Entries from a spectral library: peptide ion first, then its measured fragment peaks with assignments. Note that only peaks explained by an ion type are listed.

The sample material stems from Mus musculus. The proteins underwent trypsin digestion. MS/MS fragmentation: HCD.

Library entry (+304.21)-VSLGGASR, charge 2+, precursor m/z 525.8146
peak 157.108 8 y(1)-H2O
peak 158.092 44 y(1)-NH3
peak 175.119 100 y(1)
peak 245.125 59 y(2)-NH3
peak 305.215 18 tag ion
peak 316.162 11 y(3)-NH3
peak 373.184 9 y(4)-NH3
peak 376.288 20 a(1)
peak 404.283 69 b(1)
peak 430.205 12 y(5)-NH3
peak 447.231 20 y(5)
peak 473.307 10 b(2)-H2O
peak 491.315 29 b(2)
peak 516.810 79 p-H2O++
peak 560.315 21 y(6)
peak 604.399 29 b(3)
peak 630.319 9 y(7)-NH3
peak 647.347 100 y(7)
peak 661.420 19 b(4)
peak 718.442 66 b(5)
peak 761.484 12 a(6)
peak 789.479 90 b(6)
peak 848.520 9 a(7)
peak 876.516 46 b(7)
Est. probability: 0.99

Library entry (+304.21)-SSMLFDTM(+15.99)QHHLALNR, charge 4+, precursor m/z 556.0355
peak 120.081 71 immonium F
peak 175.119 7 y(1)
peak 235.108 2 int FD-CO
peak 263.103 5 int FD
peak 272.135 2 y(2)-NH3
peak 289.162 5 y(2)
peak 362.218 3 y(6)++
peak 364.151 2 int FDT
peak 392.247 6 b(1)
peak 402.246 7 y(3)
peak 430.746 5 y(7)++
peak 451.223 2 y(11)+++
peak 451.284 4 a(2)
peak 461.268 11 b(2)-H2O
peak 473.283 17 y(4)
peak 479.279 45 b(2)
peak 486.262 3 y(8)-NH3++
peak 494.775 2 y(8)++
peak 500.246 6 y(12)+++
peak 536.294 4 y(9)-CH4SO++
peak 537.939 2 y(13)+++
peak 568.293 6 y(9)++
peak 582.325 17 a(3)
peak 586.367 17 y(5)
peak 586.818 17 y(10)-CH4SO++
peak 592.309 9 b(3)-H2O
peak 610.319 100 b(3)
peak 618.817 26 y(10)++
peak 644.331 25 y(11)-CH4SO++
peak 667.325 8 y(11)-H2O++
peak 676.330 44 y(11)++
peak 695.408 5 a(4)
peak 706.397 2 y(6)-NH3
peak 723.401 46 b(4)
peak 774.408 7 y(13)-CH4SO++
peak 797.900 2 y(13)-NH3++
peak 806.407 12 y(13)++
peak 860.485 16 y(7)
peak 870.471 2 b(5)
peak 985.499 2 b(6)
peak 988.543 5 y(8)
Est. probability: 0.99

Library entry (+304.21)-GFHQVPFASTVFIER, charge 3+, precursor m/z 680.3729
peak 120.081 4 immonium F
peak 175.119 8 y(1)
peak 217.134 13 int PF-CO
peak 245.129 8 int PF
peak 266.125 2 int HQ
peak 304.162 1 y(2)
peak 316.166 5 int PFA
peak 323.686 20 b(3)++
peak 332.199 28 y(5)++
peak 362.236 5 b(1)
peak 373.717 13 y(6)-H2O++
peak 378.710 2 b(4)-H2O++
peak 387.715 80 b(4)++
peak 403.198 1 int PFAS
peak 417.246 1 y(3)
peak 428.244 1 b(5)-H2O++
peak 428.736 1 b(5)-NH3++
peak 437.249 16 b(5)++
peak 481.310 5 a(2)
peak 509.305 25 b(2)
peak 564.315 4 y(4)
peak 583.815 6 y(10)++
peak 603.314 1 int PFASTV
peak 618.369 7 a(3)
peak 646.363 36 b(3)
peak 663.387 6 y(5)
peak 746.427 3 y(6)-H2O
peak 764.431 5 y(6)
peak 774.423 15 b(4)
peak 845.498 3 a(5)
peak 851.463 12 y(7)
peak 873.491 12 b(5)
peak 922.500 20 y(8)
peak 1069.568 13 y(9)
peak 1148.611 3 y(10)-H2O
peak 1149.606 3 y(10)-NH3
peak 1166.617 100 y(10)
peak 1265.692 8 y(11)
peak 1393.753 1 y(12)
peak 1394.756 1 y(12) M+1
Est. probability: 0.99

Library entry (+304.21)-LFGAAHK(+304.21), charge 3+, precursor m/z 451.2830
peak 120.081 68 immonium F
peak 181.109 9 int AH-CO
peak 209.103 10 int AH
peak 276.134 11 int FGA
peak 294.693 86 y(2)++
peak 305.214 33 tag ion
peak 330.212 15 y(3)++
peak 385.728 7 y(5)-NH3++
peak 390.304 21 a(1)
peak 418.299 100 b(1)
peak 434.294 4 y(1)-NH3
peak 445.608 13 p-NH3+++
peak 467.776 15 y(6)++
peak 537.372 5 a(2)
peak 565.367 80 b(2)
peak 570.368 4 y(2)-H2O
peak 588.379 76 y(2)
peak 659.416 42 y(3)
peak 665.431 13 a(4)
peak 693.426 96 b(4)
peak 736.468 13 a(5)
peak 764.463 90 b(5)
peak 770.449 6 y(5)-NH3
peak 787.474 6 y(5)
peak 873.528 4 a(6)
peak 901.522 8 b(6)
peak 934.544 12 y(6)
Est. probability: 0.95

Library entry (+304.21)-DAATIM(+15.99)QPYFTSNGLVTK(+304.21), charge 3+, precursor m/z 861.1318
peak 120.081 7 immonium F
peak 136.076 9 immonium Y
peak 233.128 27 int PY-CO
peak 249.123 5 int FT
peak 259.104 4 int SNG
peak 261.123 20 int PY
peak 276.101 20 int M(+15.99)Q
peak 285.155 3 int NGL
peak 305.214 5 tag ion
peak 360.151 4 int TSNG
peak 389.183 7 int IM(+15.99)Q
peak 408.192 9 int PYF
peak 420.241 13 b(1)
peak 451.320 38 y(1)
peak 491.278 9 b(2)
peak 509.240 6 int PYFT
peak 552.368 100 y(2)
peak 562.316 24 b(3)
peak 645.353 19 b(4)-H2O
peak 651.436 67 y(3)
peak 663.363 44 b(4)
peak 748.453 6 a(5)
peak 758.437 20 b(5)-H2O
peak 764.520 13 y(4)
peak 765.927 3 y(11)++
peak 776.447 56 b(5)
peak 821.541 26 y(5)
peak 859.485 12 b(6)-CH4SO
peak 923.483 42 b(6)
peak 935.585 13 y(6)
peak 987.541 19 b(7)-CH4SO
peak 1005.593 4 y(7)-NH3
peak 1022.616 17 y(7)
peak 1023.543 7 a(7)
peak 1051.541 78 b(7)
peak 1106.639 5 y(8)-NH3
peak 1123.664 18 y(8)
peak 1253.711 3 y(9)-NH3
peak 1270.733 7 y(9)
peak 1311.658 12 b(9)
peak 1458.730 7 b(10)
peak 1513.830 4 y(11)-NH3
peak 1530.852 8 y(11)
Est. probability: 0.99